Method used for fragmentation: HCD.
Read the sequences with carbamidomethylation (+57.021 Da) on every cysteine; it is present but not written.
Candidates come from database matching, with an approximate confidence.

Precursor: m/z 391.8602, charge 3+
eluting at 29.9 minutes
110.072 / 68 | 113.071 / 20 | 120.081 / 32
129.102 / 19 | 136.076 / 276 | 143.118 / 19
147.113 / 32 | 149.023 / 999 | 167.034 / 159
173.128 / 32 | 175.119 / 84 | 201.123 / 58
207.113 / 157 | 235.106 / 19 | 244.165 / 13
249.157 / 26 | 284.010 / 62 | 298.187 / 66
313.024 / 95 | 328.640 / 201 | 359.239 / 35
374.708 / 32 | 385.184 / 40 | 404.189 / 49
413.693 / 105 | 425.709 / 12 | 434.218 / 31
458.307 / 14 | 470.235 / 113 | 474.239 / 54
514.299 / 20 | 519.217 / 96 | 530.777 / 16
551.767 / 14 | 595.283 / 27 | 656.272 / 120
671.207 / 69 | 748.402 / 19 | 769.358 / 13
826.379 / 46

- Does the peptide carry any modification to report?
  No, none to report.

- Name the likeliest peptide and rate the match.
    AYLGLHDNDR 99%

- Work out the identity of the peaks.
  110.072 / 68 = imm(H) | 113.071 / 20 = ? | 120.081 / 32 = ?
129.102 / 19 = ? | 136.076 / 276 = imm(Y) | 143.118 / 19 = ?
147.113 / 32 = ? | 149.023 / 999 = ? | 167.034 / 159 = ?
173.128 / 32 = ? | 175.119 / 84 = y1 | 201.123 / 58 = ?
207.113 / 157 = a2 | 235.106 / 19 = b2 | 244.165 / 13 = ?
249.157 / 26 = ? | 284.010 / 62 = ? | 298.187 / 66 = ?
313.024 / 95 = ? | 328.640 / 201 = y5++ | 359.239 / 35 = ?
374.708 / 32 = ? | 385.184 / 40 = y6++ | 404.189 / 49 = y3
413.693 / 105 = y7++ | 425.709 / 12 = ? | 434.218 / 31 = ?
458.307 / 14 = ? | 470.235 / 113 = y8++ | 474.239 / 54 = ?
514.299 / 20 = ? | 519.217 / 96 = y4 | 530.777 / 16 = ?
551.767 / 14 = y9++ | 595.283 / 27 = ? | 656.272 / 120 = y5
671.207 / 69 = ? | 748.402 / 19 = ? | 769.358 / 13 = y6
826.379 / 46 = y7

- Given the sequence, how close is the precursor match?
  theoretical_mz=391.8598; error=+1.1 ppm.

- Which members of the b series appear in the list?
  b2.